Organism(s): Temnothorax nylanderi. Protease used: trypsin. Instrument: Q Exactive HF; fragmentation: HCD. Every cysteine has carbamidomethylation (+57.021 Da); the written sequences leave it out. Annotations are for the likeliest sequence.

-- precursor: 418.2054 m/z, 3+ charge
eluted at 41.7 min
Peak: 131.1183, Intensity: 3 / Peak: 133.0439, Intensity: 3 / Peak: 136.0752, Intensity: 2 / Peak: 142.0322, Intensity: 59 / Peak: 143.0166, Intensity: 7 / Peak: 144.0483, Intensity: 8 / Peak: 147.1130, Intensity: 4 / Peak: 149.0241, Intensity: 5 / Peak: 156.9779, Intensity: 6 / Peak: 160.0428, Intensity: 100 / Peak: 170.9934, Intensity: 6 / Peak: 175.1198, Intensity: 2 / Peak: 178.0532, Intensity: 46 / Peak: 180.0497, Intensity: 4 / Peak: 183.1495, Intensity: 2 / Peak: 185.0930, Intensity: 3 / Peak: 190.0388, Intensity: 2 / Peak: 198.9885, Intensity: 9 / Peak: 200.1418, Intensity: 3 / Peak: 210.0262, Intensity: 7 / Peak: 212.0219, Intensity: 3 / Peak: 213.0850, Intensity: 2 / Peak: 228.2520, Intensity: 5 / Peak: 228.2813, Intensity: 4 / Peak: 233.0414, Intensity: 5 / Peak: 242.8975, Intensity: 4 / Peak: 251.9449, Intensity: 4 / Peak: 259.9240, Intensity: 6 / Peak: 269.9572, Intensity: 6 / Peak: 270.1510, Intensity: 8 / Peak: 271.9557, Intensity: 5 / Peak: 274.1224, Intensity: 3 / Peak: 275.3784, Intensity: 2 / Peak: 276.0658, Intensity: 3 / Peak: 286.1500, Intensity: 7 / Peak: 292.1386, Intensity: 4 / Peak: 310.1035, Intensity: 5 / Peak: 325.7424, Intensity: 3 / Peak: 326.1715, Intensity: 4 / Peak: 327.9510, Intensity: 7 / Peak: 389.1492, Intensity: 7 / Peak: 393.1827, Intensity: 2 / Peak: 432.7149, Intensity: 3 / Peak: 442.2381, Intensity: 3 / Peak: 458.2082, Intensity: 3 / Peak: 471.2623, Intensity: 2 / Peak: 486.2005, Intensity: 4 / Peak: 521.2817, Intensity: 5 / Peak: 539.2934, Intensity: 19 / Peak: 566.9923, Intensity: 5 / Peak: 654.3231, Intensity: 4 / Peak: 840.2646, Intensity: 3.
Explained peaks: 147.11 = y1 +K, 442.24 = y4 +GHT, 539.29 = y5 +P, 270.15 = y5^2, 654.32 = y6 +D, 274.12 = b2 +LC, 389.15 = b3 +D, 486.20 = b4 +P, 521.28 = y5-H2O, 458.21 = a4, 133.04 = Imm-C(cam)
Top hit: LCDPIDPGHTK, 0.90
Mods: only the fixed ones
Formula: C53H85N15O18S
Theoretical neutral mass: 1251.5918 Da
Precursor mass error: +2.1 ppm
Neutral mass: 1251.594 Da
Order taken from the database: L1-C2, G8-T10